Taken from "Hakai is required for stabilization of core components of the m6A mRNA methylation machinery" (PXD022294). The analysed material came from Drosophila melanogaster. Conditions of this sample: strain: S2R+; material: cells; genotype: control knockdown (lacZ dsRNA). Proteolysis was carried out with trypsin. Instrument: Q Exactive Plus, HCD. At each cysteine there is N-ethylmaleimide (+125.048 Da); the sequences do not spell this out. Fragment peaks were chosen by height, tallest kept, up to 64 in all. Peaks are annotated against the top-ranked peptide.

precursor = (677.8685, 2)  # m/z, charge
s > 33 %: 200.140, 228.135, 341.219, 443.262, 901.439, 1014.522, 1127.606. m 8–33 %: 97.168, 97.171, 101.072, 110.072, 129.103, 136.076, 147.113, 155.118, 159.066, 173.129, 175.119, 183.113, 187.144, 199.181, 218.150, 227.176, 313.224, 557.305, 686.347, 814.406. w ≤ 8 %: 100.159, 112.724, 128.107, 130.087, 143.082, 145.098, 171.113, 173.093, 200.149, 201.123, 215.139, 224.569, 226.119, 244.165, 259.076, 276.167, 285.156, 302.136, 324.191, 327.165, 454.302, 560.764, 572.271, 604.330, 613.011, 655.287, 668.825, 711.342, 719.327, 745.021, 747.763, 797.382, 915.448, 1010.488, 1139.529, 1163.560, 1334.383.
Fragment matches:
* 147.113 = y1
* 218.150 = y2
* 443.262 = y4
* 557.305 = y5
* 686.347 = y6
* 814.406 = y7
* 901.439 = y8
* 1014.522 = y9
* 1127.606 = y10
* 228.135 = b2
* 341.219 = b3
* 454.302 = b4
* 129.103 = y1-H2O
* 130.087 = y1-NH3
* 201.123 = y2-NH3
* 797.382 = y7-NH3
* 324.191 = b3-NH3
* 200.140 = a2
* 313.224 = a3
* 199.181 = internal LI-CO
* 226.119 = internal PQ
* 227.176 = internal LI
* 101.072 = immonium Q
Best hit: NLIISQENPQAK
Reliability: 99%
Could also be: none in contention
Modified residues: none | Formula: C58H99N17O20 | Intensity explained: 74% | Backbone bonds with an ion: 9 of 11 | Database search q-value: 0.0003 | Source protein: Probable ubiquitin carboxyl-terminal hydrolase FAF (faf, P55824) | Location: 2763-2774 | Order taken from the database: N1-L2, P9-Q10